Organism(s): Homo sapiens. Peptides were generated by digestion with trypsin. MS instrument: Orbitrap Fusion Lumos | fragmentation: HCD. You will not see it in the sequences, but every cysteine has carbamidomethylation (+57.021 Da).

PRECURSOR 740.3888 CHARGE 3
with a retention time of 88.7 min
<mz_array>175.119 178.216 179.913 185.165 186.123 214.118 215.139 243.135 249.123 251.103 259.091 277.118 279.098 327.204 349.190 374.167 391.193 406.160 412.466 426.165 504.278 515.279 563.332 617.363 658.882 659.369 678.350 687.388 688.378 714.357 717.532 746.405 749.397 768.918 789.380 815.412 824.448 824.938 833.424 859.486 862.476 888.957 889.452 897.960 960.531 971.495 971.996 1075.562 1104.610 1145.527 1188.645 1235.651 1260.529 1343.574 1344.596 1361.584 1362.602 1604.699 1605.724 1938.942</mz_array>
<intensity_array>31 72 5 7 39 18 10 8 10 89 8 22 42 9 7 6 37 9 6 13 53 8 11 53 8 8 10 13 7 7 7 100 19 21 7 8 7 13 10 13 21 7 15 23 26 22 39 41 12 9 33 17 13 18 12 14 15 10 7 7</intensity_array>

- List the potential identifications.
  NVLVTEDNVMK(gg)IADFGLAR
Posterior probability: 0.99

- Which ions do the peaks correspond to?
  175.119 -> y1 | 563.332 -> y5 | 678.350 -> y6 | 749.397 -> y7 | 862.476 -> y8 | 1104.610 -> y9 | 1235.651 -> y10 | 214.118 -> b2 | 327.204 -> b3 | 186.123 -> a2
Probably co-isolated: DYFEEYGKIDTIEIITDR, 3+, precursor 740.70. Ions: 279.098 -> b2 | 391.193 -> y3 | 426.165 -> b3 | 504.278 -> y4 | 617.363 -> y5 | 746.405 -> y6 | 859.486 -> y7 | 960.531 -> y8 | 1075.562 -> y9 | 1188.645 -> y10 | 1361.584 -> b11